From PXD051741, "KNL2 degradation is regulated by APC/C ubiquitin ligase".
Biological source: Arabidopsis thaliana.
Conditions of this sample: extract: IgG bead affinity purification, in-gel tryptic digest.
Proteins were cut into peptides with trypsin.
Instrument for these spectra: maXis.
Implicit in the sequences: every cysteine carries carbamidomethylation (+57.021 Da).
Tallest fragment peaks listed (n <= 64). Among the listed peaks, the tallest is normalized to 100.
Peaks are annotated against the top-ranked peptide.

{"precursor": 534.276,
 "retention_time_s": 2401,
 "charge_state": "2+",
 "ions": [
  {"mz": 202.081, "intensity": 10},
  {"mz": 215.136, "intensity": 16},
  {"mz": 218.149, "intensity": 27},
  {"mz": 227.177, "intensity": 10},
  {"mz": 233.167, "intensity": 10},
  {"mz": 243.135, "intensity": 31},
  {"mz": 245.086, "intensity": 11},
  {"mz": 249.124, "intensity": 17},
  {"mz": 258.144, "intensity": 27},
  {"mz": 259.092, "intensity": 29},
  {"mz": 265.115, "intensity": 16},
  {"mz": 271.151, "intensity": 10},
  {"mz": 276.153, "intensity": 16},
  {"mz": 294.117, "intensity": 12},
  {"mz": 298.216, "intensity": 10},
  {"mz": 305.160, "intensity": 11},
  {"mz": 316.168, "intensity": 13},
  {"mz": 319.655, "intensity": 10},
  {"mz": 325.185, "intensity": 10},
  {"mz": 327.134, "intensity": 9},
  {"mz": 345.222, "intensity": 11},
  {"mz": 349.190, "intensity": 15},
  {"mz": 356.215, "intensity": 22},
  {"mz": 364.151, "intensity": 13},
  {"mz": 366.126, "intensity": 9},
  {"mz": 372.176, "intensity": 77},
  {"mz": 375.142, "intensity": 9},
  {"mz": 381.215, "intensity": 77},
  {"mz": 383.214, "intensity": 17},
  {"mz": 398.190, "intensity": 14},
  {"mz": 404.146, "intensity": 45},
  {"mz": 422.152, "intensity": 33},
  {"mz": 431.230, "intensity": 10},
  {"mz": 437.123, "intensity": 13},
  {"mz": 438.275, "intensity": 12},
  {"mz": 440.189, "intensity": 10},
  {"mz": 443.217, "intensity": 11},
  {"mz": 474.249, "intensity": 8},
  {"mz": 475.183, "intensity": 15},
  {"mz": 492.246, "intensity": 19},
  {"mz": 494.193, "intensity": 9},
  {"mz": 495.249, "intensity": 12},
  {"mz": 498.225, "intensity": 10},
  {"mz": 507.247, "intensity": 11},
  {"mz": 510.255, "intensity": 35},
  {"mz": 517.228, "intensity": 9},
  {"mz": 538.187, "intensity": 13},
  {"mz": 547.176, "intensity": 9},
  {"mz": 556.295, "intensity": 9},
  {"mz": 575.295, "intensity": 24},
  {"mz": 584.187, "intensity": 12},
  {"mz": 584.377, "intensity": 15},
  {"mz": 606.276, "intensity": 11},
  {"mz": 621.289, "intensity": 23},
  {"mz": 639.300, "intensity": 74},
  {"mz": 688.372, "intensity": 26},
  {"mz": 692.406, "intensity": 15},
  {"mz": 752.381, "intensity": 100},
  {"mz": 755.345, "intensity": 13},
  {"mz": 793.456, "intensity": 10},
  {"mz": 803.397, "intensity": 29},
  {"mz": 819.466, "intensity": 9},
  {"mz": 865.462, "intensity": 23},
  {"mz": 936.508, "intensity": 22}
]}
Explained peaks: y2 +AK at 218.149, y3 +Y at 381.215, y4 +E at 510.255, y5 +E at 639.300, y6 +L at 752.381, y7 +I at 865.462, y8 +A at 936.508, b3 +MAI at 316.168, y4-H2O at 492.246, y5-H2O at 621.289, int. ILE at 356.215, int. EYA at 364.151, int. LEE at 372.176, int. EEY-H2O at 404.146, int. EEY at 422.152
Interpretation: MAILEEYAK
Probability correct: 99%
Share of listed intensity explained: 48%
Backbone bonds with an ion: 7 of 8
Measured neutral mass: 1066.537 Da
Specificity: one end was not made by the enzyme
Order taken from the database: A8-K9